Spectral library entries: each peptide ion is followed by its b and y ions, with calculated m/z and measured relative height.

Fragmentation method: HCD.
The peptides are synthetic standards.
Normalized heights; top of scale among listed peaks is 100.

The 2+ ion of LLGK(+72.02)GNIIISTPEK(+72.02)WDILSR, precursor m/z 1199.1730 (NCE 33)
175.119	14	y_1+
227.175	12	b_2+
262.151	5	y_2+
284.197	5	b_3+
375.235	15	y_3+
484.313	8	b_4+
488.319	38	y_4+
603.346	10	y_5+
655.377	15	b_6+
768.461	25	b_7+
789.425	12	y_6+
881.545	7	b_8+
989.541	20	y_7+
994.630	4	b_9+
1118.584	4	y_8+
1215.637	70	y_9+
1316.684	28	y_10+
1403.717	100	y_11+
1516.801	82	y_12+
1629.885	70	y_13+
1742.969	10	y_14+
1857.012	7	y_15+
1914.033	15	y_16+

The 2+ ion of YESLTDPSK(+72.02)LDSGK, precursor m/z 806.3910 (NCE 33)
147.113	12	y_1+
204.134	4	y_2+
291.166	14	y_3+
293.113	49	b_2+
380.145	27	b_3+
406.193	15	y_4+
452.243	12	y_8++
519.277	17	y_5+
719.393	6	y_6+
806.425	98	y_7+
903.478	100	y_8+
1018.505	24	y_9+
1119.553	37	y_10+
1232.637	7	y_11+
1319.669	20	y_12+

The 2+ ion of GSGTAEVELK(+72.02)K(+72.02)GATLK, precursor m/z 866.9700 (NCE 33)
145.061	10	b_2+
147.113	38	y_1+
202.082	4	b_3+
260.197	14	y_2+
303.130	13	b_4+
361.245	25	y_3+
374.167	11	b_5+
432.282	14	y_4+
489.303	80	y_5+
503.210	10	b_6+
602.278	6	b_7+
689.419	74	y_6+
731.321	4	b_8+
844.405	3	b_9+
889.535	59	y_7+
1002.619	57	y_8+
1044.521	2	b_10+
1131.662	100	y_9+
1230.730	67	y_10+
1359.773	44	y_11+
1430.810	25	y_12+
1531.858	2	y_13+

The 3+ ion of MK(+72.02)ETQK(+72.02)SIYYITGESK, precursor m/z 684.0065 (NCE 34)
147.113	19	y_1+
234.145	39	y_2+
332.164	40	b_2+
420.209	39	y_4+
445.718	24	b_6++
461.206	46	b_3+
480.737	10	y_8++
489.234	9	b_7++
521.257	75	y_5+
562.254	23	b_4+
634.341	57	y_6+
690.313	35	b_5+
797.404	61	y_7+
890.429	10	b_6+
960.467	100	y_8+
977.461	6	b_7+
1073.551	19	y_9+
1160.583	16	y_10+
1360.699	6	y_11+

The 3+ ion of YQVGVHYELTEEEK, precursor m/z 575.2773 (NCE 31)
147.113	68	y_1+
203.103	4	y_3++
276.155	60	y_2+
292.129	84	b_2+
318.148	2	y_5++
342.677	8	b_6++
405.198	24	y_3+
439.211	1	y_7++
448.219	8	b_4+
488.730	5	b_8++
520.743	1	y_8++
534.241	9	y_4+
547.287	15	b_5+
589.272	52	y_9++
595.796	1	b_10++
635.288	21	y_5+
638.806	10	y_10++
667.317	50	y_11++
684.346	1	b_6+
716.851	100	y_12++
748.372	20	y_6+
780.881	9	y_13++
847.410	1	b_7+
877.415	30	y_7+
976.452	1	b_8+
1040.478	57	y_8+
1177.537	11	y_9+
1276.606	1	y_10+
1333.627	1	y_11+

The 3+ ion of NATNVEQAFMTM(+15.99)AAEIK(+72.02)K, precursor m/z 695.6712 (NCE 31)
147.113	64	y_1+
186.087	100	b_2+
287.135	42	b_3+
295.181	6	y_4++
347.229	91	y_2+
401.178	12	b_4+
439.736	17	y_7++
460.313	34	y_3+
490.260	17	y_8++
500.246	28	b_5+
555.780	2	y_9++
589.356	31	y_4+
629.315	16	y_10++
660.393	52	y_5+
731.430	84	y_6+
757.348	20	b_7+
828.385	32	b_8+
842.918	4	y_14++
878.465	41	y_7+
975.453	7	b_9+
979.513	65	y_8+
1106.494	11	b_10+
1110.553	25	y_9+
1257.622	29	y_10+
1328.659	11	y_11+
1684.828	1	y_14+

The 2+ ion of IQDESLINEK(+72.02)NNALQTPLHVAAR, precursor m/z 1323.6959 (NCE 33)
175.119	24	y_1+
242.150	24	b_2+
246.156	17	y_2+
317.193	49	y_3+
357.177	28	b_3+
416.262	29	y_4+
486.219	10	b_4+
553.320	34	y_5+
573.251	17	b_5+
666.405	5	y_6+
686.336	14	b_6+
763.457	100	y_7+
802.947	3	y_14++
864.505	44	y_8+
992.564	31	y_9+
1042.505	7	b_9+
1105.648	34	y_10+
1176.685	26	y_11+
1290.728	27	y_12+
1404.771	38	y_13+
1604.887	26	y_14+
1733.929	14	y_15+
1847.972	30	y_16+
1961.056	7	y_17+

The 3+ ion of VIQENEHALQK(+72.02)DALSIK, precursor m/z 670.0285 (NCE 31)
147.113	67	y_1+
213.160	94	b_2+
260.197	32	y_2+
341.218	15	b_3+
347.229	59	y_3+
423.750	1	y_7++
425.706	3	b_7++
460.313	23	y_4+
461.225	2	b_8++
470.261	1	b_4+
487.779	7	y_8++
531.350	52	y_5+
544.322	2	y_9++
581.796	2	b_10++
646.377	38	y_6+
648.370	39	y_11++
681.854	1	b_11++
712.891	8	y_12++
713.346	1	b_6+
739.368	2	b_12++
769.912	30	y_13++
831.428	2	b_14++
834.434	48	y_14++
846.493	37	y_7+
850.405	4	b_7+
874.944	1	b_15++
898.463	100	y_15++
921.442	5	b_8+
955.005	20	y_16++
974.552	35	y_8+
1034.526	4	b_9+
1087.636	37	y_9+
1158.673	49	y_10+
1162.585	6	b_10+
1295.732	23	y_11+
1362.701	1	b_11+
1538.817	4	y_13+
1667.860	1	y_14+

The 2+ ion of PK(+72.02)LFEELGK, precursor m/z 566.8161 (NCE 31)
147.113	100	y_1+
204.134	46	y_2+
288.155	1	y_5++
298.176	41	b_2+
317.218	22	y_3+
411.260	22	b_3+
446.261	1	y_4+
465.253	6	b_7++
493.763	13	b_8++
518.290	8	y_8++
687.371	15	b_5+
722.372	15	y_6+
816.414	19	b_6+
835.456	58	y_7+
929.498	14	b_7+
1035.572	50	y_8+

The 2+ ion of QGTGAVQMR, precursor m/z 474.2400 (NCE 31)
175.119	76	y_1+
186.087	22	b_2+
267.147	11	y_4++
287.135	12	b_3+
306.159	33	y_2+
331.176	2	y_6++
381.700	4	y_7++
410.211	1	y_8++
415.194	2	b_5+
434.218	99	y_3+
533.286	100	y_4+
604.324	48	y_5+
642.321	1	b_7+
661.345	76	y_6+
762.393	46	y_7+
773.361	2	b_8+
819.414	28	y_8+

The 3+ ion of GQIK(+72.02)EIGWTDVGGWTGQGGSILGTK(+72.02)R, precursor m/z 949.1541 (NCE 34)
175.119	53	y_1+
186.087	54	b_2+
299.171	14	b_3+
375.235	9	y_2+
476.283	15	y_3+
499.287	14	b_4+
533.304	77	y_4+
628.330	19	b_5+
646.388	56	y_5+
741.414	12	b_6+
759.472	21	y_6+
846.504	16	y_7+
903.526	20	y_8+
960.547	100	y_9+
1088.606	19	y_10+
1145.627	80	y_11+
1246.675	65	y_12+
1489.776	9	y_14+
1546.797	30	y_15+

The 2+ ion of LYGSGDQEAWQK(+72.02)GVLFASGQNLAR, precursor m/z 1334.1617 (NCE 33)
175.119	20	y_1+
246.156	13	y_2+
277.155	3	b_2+
334.176	3	b_3+
359.240	6	y_3+
473.283	12	y_4+
593.257	4	b_6+
601.342	6	y_5+
658.363	17	y_6+
745.395	43	y_7+
816.432	53	y_8+
850.358	5	b_8+
921.395	7	b_9+
963.501	56	y_9+
1076.585	67	y_10+
1107.474	5	b_10+
1175.653	16	y_11+
1232.675	100	y_12+
1235.533	5	b_11+
1432.791	59	y_13+
1435.649	3	b_12+
1560.849	36	y_14+
1746.929	27	y_15+
1817.966	13	y_16+

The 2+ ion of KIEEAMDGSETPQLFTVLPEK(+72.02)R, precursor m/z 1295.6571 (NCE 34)
175.119	64	y_1+
371.229	15	b_3+
375.235	42	y_2+
601.330	100	y_4+
714.414	52	y_5+
813.483	23	y_6+
817.376	38	b_7+
914.531	42	y_7+
1061.599	34	y_8+
1191.520	22	b_11+
1399.794	82	y_11+
1500.842	21	y_12+
1773.938	17	y_15+